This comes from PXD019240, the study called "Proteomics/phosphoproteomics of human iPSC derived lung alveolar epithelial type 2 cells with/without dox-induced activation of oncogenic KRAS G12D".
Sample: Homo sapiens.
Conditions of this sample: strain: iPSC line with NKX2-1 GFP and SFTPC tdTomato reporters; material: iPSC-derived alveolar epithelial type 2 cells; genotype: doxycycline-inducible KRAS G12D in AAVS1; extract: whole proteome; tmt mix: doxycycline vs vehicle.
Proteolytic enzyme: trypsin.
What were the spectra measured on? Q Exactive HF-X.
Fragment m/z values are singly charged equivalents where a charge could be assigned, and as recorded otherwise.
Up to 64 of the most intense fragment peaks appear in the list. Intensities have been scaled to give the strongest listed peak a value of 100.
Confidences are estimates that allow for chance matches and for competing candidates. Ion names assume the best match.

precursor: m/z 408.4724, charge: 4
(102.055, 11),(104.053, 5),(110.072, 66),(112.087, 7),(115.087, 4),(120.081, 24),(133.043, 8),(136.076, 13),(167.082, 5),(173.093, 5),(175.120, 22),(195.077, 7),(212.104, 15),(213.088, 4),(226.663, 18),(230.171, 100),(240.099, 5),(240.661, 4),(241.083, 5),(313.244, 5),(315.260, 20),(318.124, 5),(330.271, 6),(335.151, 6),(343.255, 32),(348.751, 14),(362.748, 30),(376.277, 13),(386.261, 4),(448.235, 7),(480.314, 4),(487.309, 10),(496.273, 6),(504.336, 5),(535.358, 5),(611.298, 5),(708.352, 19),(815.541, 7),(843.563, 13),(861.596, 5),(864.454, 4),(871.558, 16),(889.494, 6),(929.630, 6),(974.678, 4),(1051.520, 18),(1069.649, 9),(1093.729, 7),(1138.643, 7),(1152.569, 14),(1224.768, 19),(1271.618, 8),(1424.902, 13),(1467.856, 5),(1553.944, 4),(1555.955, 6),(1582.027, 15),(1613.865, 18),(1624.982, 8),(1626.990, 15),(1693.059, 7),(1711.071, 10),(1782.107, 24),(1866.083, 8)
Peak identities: 102.06 -> E immonium | 110.07 -> H immonium | 112.09 -> R-NH3 immonium | 133.04 -> C(cam) immonium | 136.08 -> Y immonium | 175.12 -> y1 | 230.17 -> tag ion | 240.66 -> b2²⁺ | 315.26 -> a1 | 318.12 -> y2-NH3 | 335.15 -> y2 | 343.26 -> b1 | 448.24 -> y3 | 480.31 -> b2 | 611.30 -> y4 | 708.35 -> y5 | 864.45 -> y6
Candidates: {"[+229.1629]-IHTGERPYLC[+57.0215]R": "99%"}
Calculated monoisotopic mass: 1629.8612 Da
Cleavages seen: 8 of 10
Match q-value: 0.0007
Protein: Zinc finger protein 189 (ZNF189, O75820)
Position in protein: 505-515
Species: Homo sapiens
Precursor neutral mass: 1629.860 Da